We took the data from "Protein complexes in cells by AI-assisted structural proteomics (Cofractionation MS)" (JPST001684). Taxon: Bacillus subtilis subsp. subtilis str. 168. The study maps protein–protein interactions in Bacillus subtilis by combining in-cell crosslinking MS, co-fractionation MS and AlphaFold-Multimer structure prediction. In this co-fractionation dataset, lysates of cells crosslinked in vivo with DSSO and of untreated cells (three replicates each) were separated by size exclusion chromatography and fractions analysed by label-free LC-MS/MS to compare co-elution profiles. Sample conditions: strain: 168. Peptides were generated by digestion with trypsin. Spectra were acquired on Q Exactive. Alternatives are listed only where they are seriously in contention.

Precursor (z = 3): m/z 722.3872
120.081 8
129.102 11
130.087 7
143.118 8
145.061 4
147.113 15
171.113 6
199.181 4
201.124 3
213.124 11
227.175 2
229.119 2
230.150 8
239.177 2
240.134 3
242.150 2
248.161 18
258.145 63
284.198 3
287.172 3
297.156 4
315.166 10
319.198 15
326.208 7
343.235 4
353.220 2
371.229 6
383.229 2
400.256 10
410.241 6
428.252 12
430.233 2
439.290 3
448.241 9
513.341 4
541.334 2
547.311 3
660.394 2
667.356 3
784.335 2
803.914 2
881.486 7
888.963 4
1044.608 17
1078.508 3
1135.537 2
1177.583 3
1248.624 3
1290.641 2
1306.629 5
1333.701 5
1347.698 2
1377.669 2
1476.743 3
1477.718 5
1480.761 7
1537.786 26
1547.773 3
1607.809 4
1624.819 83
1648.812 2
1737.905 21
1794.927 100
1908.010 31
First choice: SGLLGISGFSSDLRDIVEATK
Assignment confidence: near certain, 99%
Chemical formula: C94H157N25O33 | Theoretical neutral mass: 2164.1376 Da | Error: +1.0 ppm | Share of listed intensity explained: 87% | Bonds covered: 15 of 20 | Protein: Acetate kinase (ackA, P37877) | Location: 270-290 | Order not shown by the fragments: S1-G2, S10-D12, L13-D15
Peaks accounted for: 120.081 (imm(F)), 129.102 (y1-H2O), 130.087 (y1-NH3), 143.118 (int. GL-CO), 145.061 (b2), 147.113 (y1), 171.113 (int. GL), 199.181 (int. LL-CO), 201.124 (int. IS), 227.175 (int. LL), 229.119 (int. DL), 230.150 (a3), 240.134 (b3-H2O), 248.161 (y2), 258.145 (b3), 284.198 (int. GLL), 315.166 (int. GISG), 319.198 (y3), 343.235 (a4), 353.220 (b4-H2O), 371.229 (b4), 400.256 (a5), 410.241 (b5-H2O), 428.252 (b5), 430.233 (y4-H2O), 448.241 (y4), 513.341 (a6), 541.334 (b6), 547.311 (y5), 660.394 (y6), 667.356 (y12++), 803.914 (y15-H2O++), 888.963 (y17-H2O++), 1044.608 (y9), 1333.701 (y12), 1480.761 (y13), 1537.786 (y14), 1624.819 (y15), 1737.905 (y16), 1794.927 (y17), 1908.010 (y18)